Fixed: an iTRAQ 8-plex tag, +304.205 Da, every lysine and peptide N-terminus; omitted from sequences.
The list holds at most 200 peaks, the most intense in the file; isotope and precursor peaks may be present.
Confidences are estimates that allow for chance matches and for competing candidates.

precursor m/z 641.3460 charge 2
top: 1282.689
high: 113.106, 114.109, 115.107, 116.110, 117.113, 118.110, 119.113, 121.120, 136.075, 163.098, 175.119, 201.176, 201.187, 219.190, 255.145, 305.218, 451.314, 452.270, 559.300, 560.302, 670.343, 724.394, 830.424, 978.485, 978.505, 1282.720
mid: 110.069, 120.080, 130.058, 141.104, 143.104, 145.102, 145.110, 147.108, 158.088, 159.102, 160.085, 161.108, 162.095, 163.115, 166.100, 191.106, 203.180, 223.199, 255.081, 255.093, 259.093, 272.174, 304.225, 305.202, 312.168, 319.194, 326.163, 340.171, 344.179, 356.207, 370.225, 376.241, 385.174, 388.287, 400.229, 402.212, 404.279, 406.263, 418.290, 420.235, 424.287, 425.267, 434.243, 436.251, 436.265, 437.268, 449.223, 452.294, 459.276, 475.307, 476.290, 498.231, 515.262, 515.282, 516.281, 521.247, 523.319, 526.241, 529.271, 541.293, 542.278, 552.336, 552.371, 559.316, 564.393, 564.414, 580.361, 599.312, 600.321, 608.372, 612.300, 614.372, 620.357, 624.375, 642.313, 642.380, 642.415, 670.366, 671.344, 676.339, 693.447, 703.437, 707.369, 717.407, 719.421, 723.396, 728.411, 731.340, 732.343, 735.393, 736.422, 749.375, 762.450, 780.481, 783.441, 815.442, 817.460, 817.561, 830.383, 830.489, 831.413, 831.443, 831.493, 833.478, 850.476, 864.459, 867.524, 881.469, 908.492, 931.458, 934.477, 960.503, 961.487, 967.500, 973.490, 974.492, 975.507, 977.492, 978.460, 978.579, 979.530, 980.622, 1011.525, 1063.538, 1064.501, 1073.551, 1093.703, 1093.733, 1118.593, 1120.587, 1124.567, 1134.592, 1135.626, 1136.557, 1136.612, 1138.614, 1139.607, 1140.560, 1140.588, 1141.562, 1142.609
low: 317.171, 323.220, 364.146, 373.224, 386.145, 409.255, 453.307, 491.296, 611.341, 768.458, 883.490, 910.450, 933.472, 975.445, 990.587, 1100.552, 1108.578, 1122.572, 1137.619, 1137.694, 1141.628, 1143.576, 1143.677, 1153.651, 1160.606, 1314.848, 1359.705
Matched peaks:
175.119  y1
272.174  y2
373.224  y3
559.300  y4
731.340  y6
830.424  y7
608.372  b3
723.396  b4
255.145  y2-NH3
541.293  y4-H2O
542.278  y4-NH3
424.287  a1
113.106  tag reporter
114.109  tag reporter
115.107  tag reporter
116.110  tag reporter
117.113  tag reporter
118.110  tag reporter
119.113  tag reporter
121.120  tag reporter
Potential peptides:
* FVGDWTPR (0.90)
Formula: C53[13C]7H88N15[15N]O15
Mass error: -3.6 ppm
Matched intensity: 20%
Bond coverage: 7 of 7
From protein: Alpha/beta hydrolase (TEU_05960, A0A097QTX1)
Residues: 30-37
Species: Thermococcus eurythermalis
Measured neutral mass: 1280.677 Da
Residues the ladder does not order: none

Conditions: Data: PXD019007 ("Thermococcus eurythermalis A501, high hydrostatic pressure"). The sample is from Thermococcus eurythermalis. Quantitative proteomics of the hyperthermophilic, piezophilic archaeon Thermococcus eurythermalis A501 under extreme stresses, here high hydrostatic pressure. Cells grown at 40 MPa (at 85°C and 95°C) were compared with the optimal condition (85°C, pH 7, 2.3% NaCl, 10 MPa), using quadruplicate cultures and 8-plex iTRAQ labelling. Cells lysed in urea/thiourea/CHAPS, reduced, alkylated, acetone precipitated, trypsin digested, 8-plex iTRAQ labelled, pooled, SCX fractionated into 20 fractions; nano-LC C18 35 min gradient, TripleTOF 5600 IDA. The sample: strain: A501; material: cells; medium: Thermococcales rich medium; genome: CP008887-CP008888. Protein digestion was performed with trypsin. The mass spectrometer used for acquisition was TripleTOF 5600.